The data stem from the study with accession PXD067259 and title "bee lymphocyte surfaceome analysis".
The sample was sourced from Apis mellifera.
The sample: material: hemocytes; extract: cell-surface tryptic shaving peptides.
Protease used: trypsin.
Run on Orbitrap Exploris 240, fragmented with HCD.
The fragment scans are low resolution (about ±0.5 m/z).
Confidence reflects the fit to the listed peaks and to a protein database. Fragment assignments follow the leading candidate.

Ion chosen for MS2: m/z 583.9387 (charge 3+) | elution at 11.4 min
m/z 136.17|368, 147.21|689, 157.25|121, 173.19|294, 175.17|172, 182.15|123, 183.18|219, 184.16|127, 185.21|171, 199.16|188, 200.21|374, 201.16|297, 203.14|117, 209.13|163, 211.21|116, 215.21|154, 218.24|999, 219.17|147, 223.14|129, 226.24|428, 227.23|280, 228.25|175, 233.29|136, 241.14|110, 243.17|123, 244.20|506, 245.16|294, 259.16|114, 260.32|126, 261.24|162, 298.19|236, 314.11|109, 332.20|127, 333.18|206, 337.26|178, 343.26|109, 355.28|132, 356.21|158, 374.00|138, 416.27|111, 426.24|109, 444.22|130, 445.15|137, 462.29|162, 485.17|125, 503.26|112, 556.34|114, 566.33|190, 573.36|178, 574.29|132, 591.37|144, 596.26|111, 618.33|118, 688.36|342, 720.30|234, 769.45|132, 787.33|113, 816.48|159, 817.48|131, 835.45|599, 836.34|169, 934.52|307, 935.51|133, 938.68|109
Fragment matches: {"147.21": "y(1)+", "218.24": "y(2)+", "333.18": "y(3)+", "462.29": "y(4)+", "591.37": "y(5)+", "720.30": "y(6)+", "835.45": "y(7)+", "934.52": "y(8)+", "244.20": "b(2)+", "573.36": "b(5)+", "688.36": "b(6)+", "816.48": "b(7)+", "200.21": "y(2)-H2O+", "226.24": "b(2)-H2O+", "556.34": "b(5)-NH3+", "416.27": "a(4)+", "444.22": "b(4)+ or y(4)-H2O+", "836.34": "y(7)+ M+1", "935.51": "y(8)+ M+1"}
Plausible peptides:
  KDSIEDKVDEEEDAK (prob. 99%)
Modifications: none; Monoisotopic mass: 1748.7952 Da; Precursor mass error: -0.5 ppm; Matched intensity: 46%; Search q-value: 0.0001; Protein's organism: Apis mellifera; Order not fixed by the main ion series: K1-D2, S3-E5